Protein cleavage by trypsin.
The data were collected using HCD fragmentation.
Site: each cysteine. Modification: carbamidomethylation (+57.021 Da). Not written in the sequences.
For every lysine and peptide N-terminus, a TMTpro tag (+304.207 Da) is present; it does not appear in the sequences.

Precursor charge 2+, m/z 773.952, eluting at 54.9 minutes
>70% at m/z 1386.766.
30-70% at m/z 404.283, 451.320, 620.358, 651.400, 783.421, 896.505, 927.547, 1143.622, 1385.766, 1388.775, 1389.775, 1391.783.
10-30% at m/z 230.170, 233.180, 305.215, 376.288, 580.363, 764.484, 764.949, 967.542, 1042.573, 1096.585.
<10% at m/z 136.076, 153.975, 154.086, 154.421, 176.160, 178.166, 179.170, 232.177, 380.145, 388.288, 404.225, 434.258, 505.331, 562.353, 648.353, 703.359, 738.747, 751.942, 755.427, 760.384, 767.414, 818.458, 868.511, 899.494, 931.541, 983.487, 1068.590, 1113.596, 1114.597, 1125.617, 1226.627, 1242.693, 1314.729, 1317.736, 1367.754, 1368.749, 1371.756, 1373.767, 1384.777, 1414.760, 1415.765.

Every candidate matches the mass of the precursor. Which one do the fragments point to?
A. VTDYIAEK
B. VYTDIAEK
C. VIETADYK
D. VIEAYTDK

Option A.

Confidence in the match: 99%
Fragment assignments:
136.076  immonium Y
305.215  tag ion
376.288  a1
380.145  internal TDY
404.283  b1
451.320  y1
505.331  b2
562.353  y2-18
580.363  y2
620.358  b3
651.400  y3
755.427  a4
764.484  y4
764.949  precursor-18^2
783.421  b4
868.511  a5
896.505  b5
927.547  y5
967.542  b6
1042.573  y6
1068.590  a7
1096.585  b7
1125.617  y7-18
1143.622  y7